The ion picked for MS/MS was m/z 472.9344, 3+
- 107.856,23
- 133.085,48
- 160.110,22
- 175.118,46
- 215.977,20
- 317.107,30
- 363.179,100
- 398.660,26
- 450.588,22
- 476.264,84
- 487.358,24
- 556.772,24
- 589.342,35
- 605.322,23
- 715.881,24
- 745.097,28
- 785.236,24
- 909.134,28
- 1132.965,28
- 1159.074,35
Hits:
1. SNDILTAIILGMR: high, 90%
Mods: none | Backbone bonds with an ion: 5 of 12 | Protein: Importin N-terminal domain-containing protein (TRIADDRAFT_54185, B3RRC4) | Position in protein: 164-176 | Observed mass: 1415.781 Da | Order not shown by the fragments: S1-D3, I4-I8, G11-M12
Ion assignments:
y1: 175.12
b3: 317.11
y3: 363.18
y4: 476.26
y5: 589.34

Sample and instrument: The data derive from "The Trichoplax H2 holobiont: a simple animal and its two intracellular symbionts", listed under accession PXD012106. The specimen is from Trichoplax sp. H2. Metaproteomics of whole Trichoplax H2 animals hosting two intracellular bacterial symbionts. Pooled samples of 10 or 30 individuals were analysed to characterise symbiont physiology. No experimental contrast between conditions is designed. Protease for the digest: trypsin. The fragmentation method was HCD, and the measurements were made on Q Exactive.